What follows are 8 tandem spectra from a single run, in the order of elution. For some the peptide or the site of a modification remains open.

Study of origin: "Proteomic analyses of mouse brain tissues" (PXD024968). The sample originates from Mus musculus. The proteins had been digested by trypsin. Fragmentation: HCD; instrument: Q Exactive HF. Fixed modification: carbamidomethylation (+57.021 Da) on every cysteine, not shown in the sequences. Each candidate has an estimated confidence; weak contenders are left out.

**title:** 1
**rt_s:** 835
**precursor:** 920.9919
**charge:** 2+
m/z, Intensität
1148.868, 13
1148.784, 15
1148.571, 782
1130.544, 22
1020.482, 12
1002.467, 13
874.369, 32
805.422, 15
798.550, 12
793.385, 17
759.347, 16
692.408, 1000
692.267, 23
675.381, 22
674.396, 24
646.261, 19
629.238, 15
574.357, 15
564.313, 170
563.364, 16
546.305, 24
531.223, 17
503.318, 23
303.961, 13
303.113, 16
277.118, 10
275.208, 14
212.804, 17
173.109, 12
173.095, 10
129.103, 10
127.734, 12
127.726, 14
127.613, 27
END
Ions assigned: none made
Matches: unassigned

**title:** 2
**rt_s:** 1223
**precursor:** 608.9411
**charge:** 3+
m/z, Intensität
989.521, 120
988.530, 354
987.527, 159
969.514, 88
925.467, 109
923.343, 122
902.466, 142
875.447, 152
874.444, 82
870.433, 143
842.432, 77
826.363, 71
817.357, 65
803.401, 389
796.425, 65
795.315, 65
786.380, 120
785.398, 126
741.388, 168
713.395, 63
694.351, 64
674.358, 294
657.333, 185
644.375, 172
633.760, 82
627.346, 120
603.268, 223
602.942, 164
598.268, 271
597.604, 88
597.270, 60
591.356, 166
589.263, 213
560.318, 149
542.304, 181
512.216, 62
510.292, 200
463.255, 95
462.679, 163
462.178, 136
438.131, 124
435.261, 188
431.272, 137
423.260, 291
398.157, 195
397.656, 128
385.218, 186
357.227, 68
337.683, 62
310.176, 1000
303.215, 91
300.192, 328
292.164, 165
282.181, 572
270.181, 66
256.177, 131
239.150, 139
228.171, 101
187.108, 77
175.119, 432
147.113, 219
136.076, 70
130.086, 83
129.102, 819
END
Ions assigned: 175.119 = y1 +R, 303.215 = y2 +K, 431.272 = y3 +Q, 560.318 = y4 +E, 674.358 = y5 +N, 337.683 = y5++, 803.401 = y6 +E, 902.466 = y7 +V, 256.177 = b2 +VR, 385.218 = b3 +E, 397.656 = b6++ +LE[+52.9115]N, 923.343 = b7 +E, 462.178 = b7++, 542.304 = y4-H2O, 657.333 = y5-NH3, 785.398 = y6-H2O, 786.380 = y6-NH3, 239.150 = b2-NH3, 357.227 = a3, 602.942 = prec-H2O+++, 603.268 = prec-NH3+++
Matches:
* VRELENEVENEQKR with an iron(III) ion in place of three protons (+52.911 Da) (unlocalised), 0.90
Protein: Myosin-4 (Myh4, Q5SX39)

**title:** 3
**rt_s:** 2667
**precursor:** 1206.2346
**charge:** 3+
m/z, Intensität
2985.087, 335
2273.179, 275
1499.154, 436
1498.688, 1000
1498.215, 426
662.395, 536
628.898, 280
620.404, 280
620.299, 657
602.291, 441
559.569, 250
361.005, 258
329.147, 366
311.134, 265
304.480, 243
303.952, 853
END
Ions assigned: 662.395 = y5, 1498.215 = y24++, 329.147 = b3 +EAQ, 620.299 = b5 +KY, 311.134 = b3-H2O, 602.291 = b5-H2O
Matches:
* EAQKYPNAELAWCQEEHKNQGYYDYVKPR selected as M+2, 0.45
* EAQKYPNAELAWCQEEHKN[+0.9840]QGYYDYVKPR selected as M+1, 0.10
* EAQKYPN[+0.9840]AELAWCQEEHKNQGYYDYVKPR selected as M+1, 0.05
Deamidation and a 13C precursor both add about 1 Da.

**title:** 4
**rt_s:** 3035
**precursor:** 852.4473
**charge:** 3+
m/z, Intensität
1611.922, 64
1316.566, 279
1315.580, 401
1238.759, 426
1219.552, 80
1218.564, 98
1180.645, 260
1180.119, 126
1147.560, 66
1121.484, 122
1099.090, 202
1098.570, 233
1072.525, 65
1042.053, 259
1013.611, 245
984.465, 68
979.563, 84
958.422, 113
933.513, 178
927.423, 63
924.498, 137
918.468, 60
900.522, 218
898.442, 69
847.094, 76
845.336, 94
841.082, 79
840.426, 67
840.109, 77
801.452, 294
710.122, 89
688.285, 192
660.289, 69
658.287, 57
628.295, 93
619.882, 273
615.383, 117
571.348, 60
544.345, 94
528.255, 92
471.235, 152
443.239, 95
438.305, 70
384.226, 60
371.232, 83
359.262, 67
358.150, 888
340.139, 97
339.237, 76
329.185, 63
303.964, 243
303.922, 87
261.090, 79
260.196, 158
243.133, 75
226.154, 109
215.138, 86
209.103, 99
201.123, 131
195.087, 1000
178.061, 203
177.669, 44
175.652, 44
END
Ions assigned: 260.196 = y2 +LK, 359.262 = y3 +V, 544.345 = y5 +AN, 615.383 = y6 +A, 801.452 = y7 +W, 900.522 = y8 +V, 1013.611 = y9 +L, 571.348 = y10++ +K, 1238.759 = y11 +P, 619.882 = y11++, 933.513 = y17++, 1042.053 = y19++ +GC, 1180.119 = y21++ +YI, 195.087 = b2 +GH, 358.150 = b3 +Y, 471.235 = b4 +I, 528.255 = b5 +G, 688.285 = b6 +C, 1315.580 = b12, 658.287 = b12++, 1147.560 = b21++, 340.139 = b3-H2O, 443.239 = a4, 660.289 = a6, 226.154 = int PK, 339.237 = int PKL, 384.226 = int PSAK, 438.305 = int PKLV, 628.295 = int PSAKED
Matches:
* GHYIGCPSAKEDPKLVWAANVLK selected as M+2, 0.99
Modified residues: only the fixed ones
Monoisotopic mass: 2552.3210 Da
Protein: Nebulin (Neb, A0A571BF58)

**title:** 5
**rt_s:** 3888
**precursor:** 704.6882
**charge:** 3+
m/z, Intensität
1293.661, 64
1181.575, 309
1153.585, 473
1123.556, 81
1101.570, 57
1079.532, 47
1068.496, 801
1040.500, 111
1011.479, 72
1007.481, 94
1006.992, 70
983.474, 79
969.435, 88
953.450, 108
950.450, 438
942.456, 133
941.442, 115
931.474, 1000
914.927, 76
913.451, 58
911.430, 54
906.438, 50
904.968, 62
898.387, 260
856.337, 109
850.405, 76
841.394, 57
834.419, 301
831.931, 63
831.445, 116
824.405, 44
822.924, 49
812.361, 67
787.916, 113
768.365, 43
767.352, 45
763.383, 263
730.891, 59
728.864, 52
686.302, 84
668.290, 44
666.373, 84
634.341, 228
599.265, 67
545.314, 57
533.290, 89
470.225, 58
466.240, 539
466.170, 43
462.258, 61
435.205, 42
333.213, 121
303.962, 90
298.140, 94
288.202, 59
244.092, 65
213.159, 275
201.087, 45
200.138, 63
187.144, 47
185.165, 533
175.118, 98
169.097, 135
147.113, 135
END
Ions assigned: none made
Matches: no peptide assigned

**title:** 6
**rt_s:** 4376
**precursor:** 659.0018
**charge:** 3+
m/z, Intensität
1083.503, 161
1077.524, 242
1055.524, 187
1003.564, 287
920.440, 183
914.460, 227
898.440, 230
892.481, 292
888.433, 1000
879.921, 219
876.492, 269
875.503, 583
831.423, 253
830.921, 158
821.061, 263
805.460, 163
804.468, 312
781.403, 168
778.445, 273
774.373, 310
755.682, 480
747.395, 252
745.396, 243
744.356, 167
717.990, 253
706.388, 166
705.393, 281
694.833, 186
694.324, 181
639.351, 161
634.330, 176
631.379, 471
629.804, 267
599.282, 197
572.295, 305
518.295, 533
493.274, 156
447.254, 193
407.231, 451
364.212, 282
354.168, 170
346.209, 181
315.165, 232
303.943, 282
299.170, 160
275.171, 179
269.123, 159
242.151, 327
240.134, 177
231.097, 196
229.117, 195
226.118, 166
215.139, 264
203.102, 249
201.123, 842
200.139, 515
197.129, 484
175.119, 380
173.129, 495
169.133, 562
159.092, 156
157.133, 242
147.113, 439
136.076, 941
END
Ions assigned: 147.113 = y1 +K, 275.171 = y3 +GA, 346.209 = y4 +A, 447.254 = y5 +T, 518.295 = y6 +A, 631.379 = y7 +L, 778.445 = y8 +F, 892.481 = y9 +N, 774.373 = y14++, 830.921 = y15++ +I, 888.433 = y16++ +D, 200.139 = b2 +AK, 315.165 = b3 +D, 920.440 = b8, 1083.503 = b9 +Y, 599.282 = b10++ +N, 201.123 = y2-NH3, 879.921 = y16-NH3++, 136.076 = imm. Y, 831.423 = y15++ 13C
Matches:
* AKDINQEVYNFLATAGAK + a sodium ion in place of a proton (+21.982 Da) (site open), 0.90
Protein: Aconitate hydratase, mitochondrial (Aco2, Q99KI0)

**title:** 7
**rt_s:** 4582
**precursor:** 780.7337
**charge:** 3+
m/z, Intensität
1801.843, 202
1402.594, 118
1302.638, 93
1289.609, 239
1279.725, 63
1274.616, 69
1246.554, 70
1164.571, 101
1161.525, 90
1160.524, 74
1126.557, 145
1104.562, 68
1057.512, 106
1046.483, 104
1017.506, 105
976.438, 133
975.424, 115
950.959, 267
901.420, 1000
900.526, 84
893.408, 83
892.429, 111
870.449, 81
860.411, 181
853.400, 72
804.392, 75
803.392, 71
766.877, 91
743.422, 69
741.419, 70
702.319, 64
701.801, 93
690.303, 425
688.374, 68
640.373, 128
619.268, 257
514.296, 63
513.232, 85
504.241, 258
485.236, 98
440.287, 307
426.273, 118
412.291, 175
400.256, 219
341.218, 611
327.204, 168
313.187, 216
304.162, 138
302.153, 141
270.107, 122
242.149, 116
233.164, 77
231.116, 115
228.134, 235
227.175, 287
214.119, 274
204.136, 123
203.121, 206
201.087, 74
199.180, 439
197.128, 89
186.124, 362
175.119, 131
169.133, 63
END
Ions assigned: 204.136 = y2 +GK, 400.256 = y4 +PV, 514.296 = y5 +N, 741.419 = y7 +VQ, 1126.557 = y10 +SFE[+21.9819], 1289.609 = y11 +Y, 766.877 = y14++ +SGV, 1801.843 = y17 +PGD, 901.420 = y17++, 950.959 = y18++ +V, 1057.512 = y20++ +NV, 227.175 = b2 +II, 341.218 = b3 +N, 440.287 = b4 +V, 186.124 = y2-H2O, 892.429 = y17-H2O++, 199.180 = a2, 412.291 = a4, 169.133 = int VP-CO, 197.128 = int VP, 214.119 = int NV, 228.134 = int IN, 270.107 = int PGD, 313.187 = int NVV, 327.204 = int INV, 426.273 = int INVV, 513.232 = int PGDSGV
Matches:
* IINVVPGDSGVYSFEVQNPVGK + a sodium ion in place of a proton (+21.982 Da) (site open), 0.90
Protein: Titin (Ttn, A2ASS6)

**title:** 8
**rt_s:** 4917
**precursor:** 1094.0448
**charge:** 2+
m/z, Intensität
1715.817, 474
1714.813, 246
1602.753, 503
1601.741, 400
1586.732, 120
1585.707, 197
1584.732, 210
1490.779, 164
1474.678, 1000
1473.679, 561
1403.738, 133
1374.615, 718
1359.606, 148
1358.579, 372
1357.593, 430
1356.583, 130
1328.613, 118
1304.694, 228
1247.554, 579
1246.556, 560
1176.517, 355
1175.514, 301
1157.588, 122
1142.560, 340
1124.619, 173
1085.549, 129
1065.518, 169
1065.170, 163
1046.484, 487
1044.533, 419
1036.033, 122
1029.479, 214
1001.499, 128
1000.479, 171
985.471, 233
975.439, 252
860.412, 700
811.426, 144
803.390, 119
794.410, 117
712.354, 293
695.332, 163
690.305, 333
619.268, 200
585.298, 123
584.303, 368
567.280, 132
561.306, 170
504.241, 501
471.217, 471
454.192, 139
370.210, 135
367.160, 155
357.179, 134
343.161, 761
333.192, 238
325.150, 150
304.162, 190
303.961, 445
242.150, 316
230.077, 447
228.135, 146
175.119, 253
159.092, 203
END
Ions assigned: 333.192 = y2 +WK, 561.306 = y4 +VE, 1044.533 = y9, 1304.694 = y11 +FL, 1403.738 = y12 +V, 1490.779 = y13 +S, 1036.033 = y18++, 1029.479 = b9, 1142.560 = b10 +L, 159.092 = imm. W
Matches:
* DGLWSHSVFLPADTVVEWK selected as M+1, 0.80